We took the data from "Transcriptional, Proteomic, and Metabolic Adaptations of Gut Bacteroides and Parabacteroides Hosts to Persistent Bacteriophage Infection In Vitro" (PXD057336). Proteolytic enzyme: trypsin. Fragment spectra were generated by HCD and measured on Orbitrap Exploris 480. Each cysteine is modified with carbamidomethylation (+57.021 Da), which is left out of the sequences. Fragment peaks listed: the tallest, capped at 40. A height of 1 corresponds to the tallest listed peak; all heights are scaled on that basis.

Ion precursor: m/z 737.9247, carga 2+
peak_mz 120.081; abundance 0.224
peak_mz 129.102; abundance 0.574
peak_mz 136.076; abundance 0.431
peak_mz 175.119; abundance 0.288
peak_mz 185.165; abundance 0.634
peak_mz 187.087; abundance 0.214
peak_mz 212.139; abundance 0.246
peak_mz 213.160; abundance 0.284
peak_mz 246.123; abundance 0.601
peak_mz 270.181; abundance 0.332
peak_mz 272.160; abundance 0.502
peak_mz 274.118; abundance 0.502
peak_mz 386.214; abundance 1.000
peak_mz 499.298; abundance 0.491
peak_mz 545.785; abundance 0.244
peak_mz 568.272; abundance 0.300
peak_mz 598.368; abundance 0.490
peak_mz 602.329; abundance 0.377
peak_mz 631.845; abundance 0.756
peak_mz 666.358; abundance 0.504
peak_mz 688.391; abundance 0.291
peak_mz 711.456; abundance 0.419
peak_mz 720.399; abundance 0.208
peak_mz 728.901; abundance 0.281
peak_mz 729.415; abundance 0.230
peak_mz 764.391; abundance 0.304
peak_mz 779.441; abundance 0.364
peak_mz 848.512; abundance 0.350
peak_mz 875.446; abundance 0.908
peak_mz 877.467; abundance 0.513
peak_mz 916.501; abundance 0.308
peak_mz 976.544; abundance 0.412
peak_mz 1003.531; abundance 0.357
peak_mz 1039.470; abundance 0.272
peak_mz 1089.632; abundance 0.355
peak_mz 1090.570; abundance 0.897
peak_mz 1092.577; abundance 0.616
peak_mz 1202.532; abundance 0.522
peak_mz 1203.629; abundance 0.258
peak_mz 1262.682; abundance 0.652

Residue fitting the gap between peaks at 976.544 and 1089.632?
The gap is 113.088, which matches leucine or isoleucine (L/I), residue mass 113.084.

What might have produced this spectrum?
#1 VIGIDEHLVIPNR: confident

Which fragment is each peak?
175.119 y1
386.214 y3
499.298 y4
598.368 y5
711.456 y6
848.512 y7
1092.577 y9
1262.682 y11
631.845 y11++
688.391 y12++
213.160 b2
270.181 b3
764.391 b7
877.467 b8
976.544 b9
1089.632 b10
185.165 a2
729.415 p-NH3++
Probably co-isolated: TGIISSHLGSFLSR, 2+, precursor 737.90. Ions: b3 272.160, y6 666.358, y7 779.441, y8 916.501, y9 1003.531, y10 1090.570